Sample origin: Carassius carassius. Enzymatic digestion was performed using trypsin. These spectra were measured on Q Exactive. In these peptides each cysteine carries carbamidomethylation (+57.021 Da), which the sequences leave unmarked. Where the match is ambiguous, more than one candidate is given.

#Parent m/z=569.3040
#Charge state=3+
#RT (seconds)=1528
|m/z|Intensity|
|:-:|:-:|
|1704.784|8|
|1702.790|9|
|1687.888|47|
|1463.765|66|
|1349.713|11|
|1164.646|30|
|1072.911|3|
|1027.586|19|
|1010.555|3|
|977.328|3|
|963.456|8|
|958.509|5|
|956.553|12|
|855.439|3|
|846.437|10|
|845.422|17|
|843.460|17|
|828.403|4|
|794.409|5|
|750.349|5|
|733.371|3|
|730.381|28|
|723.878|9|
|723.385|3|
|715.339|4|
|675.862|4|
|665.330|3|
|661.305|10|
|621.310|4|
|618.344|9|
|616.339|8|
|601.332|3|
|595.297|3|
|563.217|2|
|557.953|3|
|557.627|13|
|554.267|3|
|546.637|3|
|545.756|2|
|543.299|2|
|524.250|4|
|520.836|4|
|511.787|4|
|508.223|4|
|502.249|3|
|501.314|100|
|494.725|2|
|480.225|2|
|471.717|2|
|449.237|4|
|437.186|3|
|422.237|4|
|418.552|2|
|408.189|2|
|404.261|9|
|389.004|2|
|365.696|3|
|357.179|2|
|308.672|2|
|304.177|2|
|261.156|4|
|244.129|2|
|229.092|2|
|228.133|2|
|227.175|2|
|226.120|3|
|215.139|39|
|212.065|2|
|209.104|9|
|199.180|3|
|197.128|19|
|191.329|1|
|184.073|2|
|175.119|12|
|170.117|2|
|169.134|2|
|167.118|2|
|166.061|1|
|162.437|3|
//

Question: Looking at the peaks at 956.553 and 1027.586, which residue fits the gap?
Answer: Gap 71.033: alanine (A), residue mass 71.037.

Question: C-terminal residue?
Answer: It is arginine (R).

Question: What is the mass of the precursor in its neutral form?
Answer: 1704.890 Da, where the mass equals 3 times (m/z − 1.00728).

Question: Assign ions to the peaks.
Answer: y1+ 175.119; internal-IL-CO 199.180; internal-AH 209.104; a2+ 215.139; internal-IL 227.175; internal-IN 228.133; internal-NN 229.092; y5++ 308.672; b3+ 357.179; y6++ 365.696; y3+ 404.261; y7++ 422.237; internal-NNAH 437.186; y4+ 501.314; b5-H2O+ 524.250; y5+ 616.339; y11++ 618.344; b6-H2O+ 661.305; y13-H2O++ 723.385; y13-NH3++ 723.878; y6+ 730.381; b7+ 750.349; y7+ 843.460; b8-H2O+ 845.422; y8+ 956.553; b9-H2O+ 958.509; y9-NH3+ 1010.555; y9+ 1027.586; y10+ 1164.646; y12+ 1349.713; y13+ 1463.765

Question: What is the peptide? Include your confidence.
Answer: EINNAHAILNDPTKR
Assignment confidence: 99%

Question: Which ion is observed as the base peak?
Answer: Assignment for m/z 501.314: y4+, i.e. the last 4 residues (PTKR), charge 1+.

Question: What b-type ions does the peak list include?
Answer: b3 and b7.

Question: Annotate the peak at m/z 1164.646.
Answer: That peak, m/z 1164.646, is y10+: the last 10 residues (HAILNDPTKR), charge 1+.

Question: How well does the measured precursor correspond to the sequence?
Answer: The m/z calculates to 569.3042, so the error is -0.3 ppm.